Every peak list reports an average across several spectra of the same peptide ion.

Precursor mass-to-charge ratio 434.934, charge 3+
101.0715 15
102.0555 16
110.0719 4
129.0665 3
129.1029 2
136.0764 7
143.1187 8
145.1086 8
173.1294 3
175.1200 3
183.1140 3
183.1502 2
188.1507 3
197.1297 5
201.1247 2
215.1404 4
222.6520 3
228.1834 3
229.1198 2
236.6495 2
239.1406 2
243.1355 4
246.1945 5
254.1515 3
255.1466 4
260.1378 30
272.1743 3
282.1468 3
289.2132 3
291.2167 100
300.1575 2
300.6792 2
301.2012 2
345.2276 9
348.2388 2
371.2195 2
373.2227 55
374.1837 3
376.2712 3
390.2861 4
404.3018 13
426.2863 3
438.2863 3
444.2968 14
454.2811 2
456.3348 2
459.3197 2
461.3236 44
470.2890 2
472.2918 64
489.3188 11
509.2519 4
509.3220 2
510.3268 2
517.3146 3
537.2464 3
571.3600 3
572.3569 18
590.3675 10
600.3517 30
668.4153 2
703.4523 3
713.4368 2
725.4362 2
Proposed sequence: [+144.1021]-DLVQLEGIK[+144.1021], 99%
Modified residues: an iTRAQ 4-plex tag on the N-terminus and an iTRAQ 4-plex tag on K9
Formula: C53[13C]6H103N13[15N]2O17
Intensity explained: 77%
Cleavages seen: 8 of 8
Peak annotations: y1 291.22 | b3 472.29 | b2 373.22 | y3 461.32 | b4 600.35 | b1 260.14 | y4-18 572.36 | imm(E) 102.06 | imm(Q) 101.07 | a3 444.30 | y2 404.30 | y4 590.37 | a2 345.23 | cleaved tag 145.11 | int(LE-28) 215.14 | int(LE) 243.14 | int(LEG-18) 282.15 | y5 703.45 | y3-17^2+ 222.65 | int(LEG) 300.16 | b5 713.44 | b3-18 454.28

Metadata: The sample was sourced from Plasmodium falciparum. Acquired with HCD fragmentation.